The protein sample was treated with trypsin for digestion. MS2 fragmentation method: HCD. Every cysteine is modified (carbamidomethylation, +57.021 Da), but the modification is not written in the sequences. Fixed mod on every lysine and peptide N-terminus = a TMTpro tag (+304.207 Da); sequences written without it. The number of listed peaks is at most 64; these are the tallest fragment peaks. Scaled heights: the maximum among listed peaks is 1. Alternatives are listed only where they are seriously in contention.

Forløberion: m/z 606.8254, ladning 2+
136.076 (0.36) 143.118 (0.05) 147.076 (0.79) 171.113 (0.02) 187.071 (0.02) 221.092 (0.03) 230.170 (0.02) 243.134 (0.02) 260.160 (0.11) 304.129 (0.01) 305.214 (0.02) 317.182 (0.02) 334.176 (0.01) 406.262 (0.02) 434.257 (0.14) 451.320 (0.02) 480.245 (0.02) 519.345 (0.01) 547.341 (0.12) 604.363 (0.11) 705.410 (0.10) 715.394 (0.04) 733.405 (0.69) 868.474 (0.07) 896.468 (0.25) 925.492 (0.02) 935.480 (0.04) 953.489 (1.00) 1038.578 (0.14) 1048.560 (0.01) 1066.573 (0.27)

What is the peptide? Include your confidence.
1. ELGEYGLQ (99%)

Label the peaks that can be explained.
136.076	immonium Y
143.118	internal-LG-CO
147.076	y1
171.113	internal-LG
187.071	internal-GE
221.092	internal-YG
243.134	y2-NH3
260.160	y2
305.214	whole tag
317.182	y3
334.176	internal-YGL
406.262	a1
434.257	b1
480.245	y4
519.345	a2
547.341	b2
604.363	b3
705.410	a4
715.394	b4-H2O
733.405	b4
868.474	a5
896.468	b5
925.492	a6
935.480	b6-H2O
953.489	b6
1038.578	a7
1048.560	b7-H2O
1066.573	b7

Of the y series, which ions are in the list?
y1, y2, y3 and y4.

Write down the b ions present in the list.
b1, b2, b3, b4, b5, b6 and b7.

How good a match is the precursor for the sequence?
Compared with the calculated m/z (606.8252), the error amounts to +0.3 ppm.